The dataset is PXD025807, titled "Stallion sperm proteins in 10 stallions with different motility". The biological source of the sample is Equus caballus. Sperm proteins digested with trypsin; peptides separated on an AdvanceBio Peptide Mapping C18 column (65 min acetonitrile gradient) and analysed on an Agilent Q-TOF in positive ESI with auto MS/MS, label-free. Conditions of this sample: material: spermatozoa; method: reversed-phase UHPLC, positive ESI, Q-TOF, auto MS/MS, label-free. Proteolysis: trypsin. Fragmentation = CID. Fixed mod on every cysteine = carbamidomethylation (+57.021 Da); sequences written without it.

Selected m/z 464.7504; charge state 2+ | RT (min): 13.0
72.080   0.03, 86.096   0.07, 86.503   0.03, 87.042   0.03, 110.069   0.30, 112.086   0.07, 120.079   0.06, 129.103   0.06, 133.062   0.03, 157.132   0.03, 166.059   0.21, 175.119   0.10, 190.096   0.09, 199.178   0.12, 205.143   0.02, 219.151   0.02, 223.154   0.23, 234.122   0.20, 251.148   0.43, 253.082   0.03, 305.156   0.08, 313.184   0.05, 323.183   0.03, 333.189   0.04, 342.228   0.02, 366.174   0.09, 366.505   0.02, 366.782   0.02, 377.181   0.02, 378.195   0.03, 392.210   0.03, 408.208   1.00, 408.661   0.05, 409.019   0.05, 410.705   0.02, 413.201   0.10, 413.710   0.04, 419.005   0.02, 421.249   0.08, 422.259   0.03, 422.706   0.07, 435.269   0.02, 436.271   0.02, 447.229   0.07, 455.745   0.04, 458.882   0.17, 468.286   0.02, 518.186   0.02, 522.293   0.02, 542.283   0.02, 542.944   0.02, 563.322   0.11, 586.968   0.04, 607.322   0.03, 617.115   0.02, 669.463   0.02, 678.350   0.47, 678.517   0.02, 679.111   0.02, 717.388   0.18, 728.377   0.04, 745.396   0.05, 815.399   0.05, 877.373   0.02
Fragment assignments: 86.096 L/I immonium, 110.069 H immonium, 112.086 R-NH3 immonium, 120.079 F immonium, 175.119 y1, 223.154 a2, 251.148 b2, 305.156 y2-NH3, 366.174 b3, 408.208 y6^2, 435.269 y3, 455.745 p-H2O^2, 563.322 y4, 607.322 b5, 678.350 y5, 815.399 y6
Possible identities: {"LHDQLFR": "99%"}
PTMs: none | Precursor mass error: -6.9 ppm | Explained intensity: 57% | Cleavages seen: 6 of 6 | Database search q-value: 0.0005 | Taxon: Equus caballus | Precursor neutral mass: 927.486 Da